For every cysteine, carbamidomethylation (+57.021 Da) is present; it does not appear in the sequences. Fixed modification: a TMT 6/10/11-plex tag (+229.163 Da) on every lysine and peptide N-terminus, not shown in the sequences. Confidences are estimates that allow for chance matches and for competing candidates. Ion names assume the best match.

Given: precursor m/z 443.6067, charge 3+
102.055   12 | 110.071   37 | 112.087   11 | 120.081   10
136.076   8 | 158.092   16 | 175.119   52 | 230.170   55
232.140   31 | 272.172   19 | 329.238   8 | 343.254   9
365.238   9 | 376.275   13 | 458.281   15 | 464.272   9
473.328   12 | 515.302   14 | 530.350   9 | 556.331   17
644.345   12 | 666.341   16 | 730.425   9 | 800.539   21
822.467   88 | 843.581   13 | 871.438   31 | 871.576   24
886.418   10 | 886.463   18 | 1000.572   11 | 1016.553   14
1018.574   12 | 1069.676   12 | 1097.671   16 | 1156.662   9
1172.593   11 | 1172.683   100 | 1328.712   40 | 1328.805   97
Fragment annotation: imm(E) at 102.055 | imm(R-NH3) at 112.087 | y1-NH3 at 158.092 | y1 at 175.119 | tag ion at 230.170 | y2 at 232.140 | b1 at 329.238 | b3 at 800.539 | a4 at 843.581 | b4 at 871.576 | y7 at 1000.572 | a6 at 1069.676 | b6 at 1097.671 | precursor at 1328.805
Peptide call: VNKAPEGR [98%]
Elemental formula: C52[13C]8H103N15[15N]2O16
Calculated mass: 1327.7978 Da
Cleavages seen: 5 of 7
Source protein: Smoothelin (SMTN, P53814)
Organism: Homo sapiens
Precursor neutral mass: 1327.798 Da
Residues whose order the peaks leave open: N2-K3, P5-E6

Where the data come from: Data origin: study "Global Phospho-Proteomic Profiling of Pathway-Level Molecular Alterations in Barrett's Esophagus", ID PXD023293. Sample origin: Homo sapiens. Sample details: material: esophageal biopsy; multiplexed: Barrett's esophagus, paired adjacent normal and non-Barrett's control biopsies. Protease for the digest: trypsin. Analysis was carried out on Q Exactive HF-X. Fragment m/z values are singly charged equivalents where a charge could be assigned, and as recorded otherwise.